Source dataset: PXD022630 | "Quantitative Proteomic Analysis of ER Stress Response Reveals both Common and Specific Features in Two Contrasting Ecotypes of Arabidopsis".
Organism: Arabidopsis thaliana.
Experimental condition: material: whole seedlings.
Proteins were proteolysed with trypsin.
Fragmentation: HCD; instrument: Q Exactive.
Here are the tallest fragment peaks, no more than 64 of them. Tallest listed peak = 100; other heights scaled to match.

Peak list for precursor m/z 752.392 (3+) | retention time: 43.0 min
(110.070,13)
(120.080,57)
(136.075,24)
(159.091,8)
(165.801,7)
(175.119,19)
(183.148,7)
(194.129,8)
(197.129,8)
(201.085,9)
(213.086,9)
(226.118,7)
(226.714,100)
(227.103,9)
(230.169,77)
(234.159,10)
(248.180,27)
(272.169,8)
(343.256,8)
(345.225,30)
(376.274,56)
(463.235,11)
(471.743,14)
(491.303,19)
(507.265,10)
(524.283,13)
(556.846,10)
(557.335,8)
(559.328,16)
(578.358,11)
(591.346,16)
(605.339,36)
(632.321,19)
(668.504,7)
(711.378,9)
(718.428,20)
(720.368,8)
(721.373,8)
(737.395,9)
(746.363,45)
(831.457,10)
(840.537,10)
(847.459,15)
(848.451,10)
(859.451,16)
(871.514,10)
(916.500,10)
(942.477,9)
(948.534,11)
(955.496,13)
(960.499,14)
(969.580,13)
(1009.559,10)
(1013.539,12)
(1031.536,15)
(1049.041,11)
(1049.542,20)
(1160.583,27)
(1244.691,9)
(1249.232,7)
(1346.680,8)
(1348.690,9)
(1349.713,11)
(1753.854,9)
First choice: [+229.1629]-SWENLTAEFTEINDK[+229.1629]
Certainty: 0.90
Other contenders: -
Chemical formula: C95[13C]8H157N21[15N]2O33
Share of listed intensity explained: 44%
Backbone bonds with an ion: 12 of 14
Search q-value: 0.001
From protein: Origin of replication complex subunit 3 (ORC3, Q6E7H0)
Position in protein: 503-517
Taxon: Arabidopsis thaliana
Order not fixed by the main ion series: S1-E3
Explained peaks: 120.080 -> imm(F); 159.091 -> imm(W); 230.169 -> intact tag; 376.274 -> y1; 491.303 -> y2; 605.339 -> y3; 632.321 -> b3; 718.428 -> y4; 746.363 -> b4; 831.457 -> a5; 847.459 -> y5; 848.451 -> y5 M+1; 859.451 -> b5; 942.477 -> b6-18; 948.534 -> y6; 960.499 -> b6; 1013.539 -> b7-18; 1031.536 -> b7; 1160.583 -> b8